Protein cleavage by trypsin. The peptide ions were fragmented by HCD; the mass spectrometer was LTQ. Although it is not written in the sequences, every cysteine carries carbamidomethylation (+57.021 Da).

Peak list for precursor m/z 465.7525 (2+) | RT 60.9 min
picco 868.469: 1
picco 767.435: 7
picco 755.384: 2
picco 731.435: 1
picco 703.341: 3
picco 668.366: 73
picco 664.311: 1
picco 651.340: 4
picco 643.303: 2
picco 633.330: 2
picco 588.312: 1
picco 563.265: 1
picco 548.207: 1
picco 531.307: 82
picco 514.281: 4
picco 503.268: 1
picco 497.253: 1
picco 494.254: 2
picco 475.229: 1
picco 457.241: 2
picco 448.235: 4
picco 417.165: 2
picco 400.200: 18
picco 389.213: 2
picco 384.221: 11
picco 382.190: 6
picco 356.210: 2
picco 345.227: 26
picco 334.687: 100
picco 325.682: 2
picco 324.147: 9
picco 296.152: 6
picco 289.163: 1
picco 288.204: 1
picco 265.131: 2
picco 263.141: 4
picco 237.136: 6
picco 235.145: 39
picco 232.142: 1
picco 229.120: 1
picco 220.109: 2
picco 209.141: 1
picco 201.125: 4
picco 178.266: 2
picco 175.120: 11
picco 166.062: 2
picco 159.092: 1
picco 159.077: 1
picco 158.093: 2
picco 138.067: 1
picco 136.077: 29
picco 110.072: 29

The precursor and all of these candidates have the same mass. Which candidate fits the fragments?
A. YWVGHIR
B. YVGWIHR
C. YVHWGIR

C; YVHWGIR.

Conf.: very high, 99%
Peak labels:
110.072,H immonium
136.077,Y immonium
158.093,y1-NH3
159.092,W immonium
175.120,y1
209.141,internal-VH-CO
235.145,a2
237.136,internal-VH
263.141,b2
288.204,y2
296.152,internal-HW-CO
324.147,internal-HW
334.687,y5++
345.227,y3
382.190,b3-H2O
384.221,y6++
400.200,b3
457.241,p-NH3++
494.254,internal-HWGI
514.281,y4-NH3
531.307,y4
643.303,b5
651.340,y5-NH3
668.366,y5
767.435,y6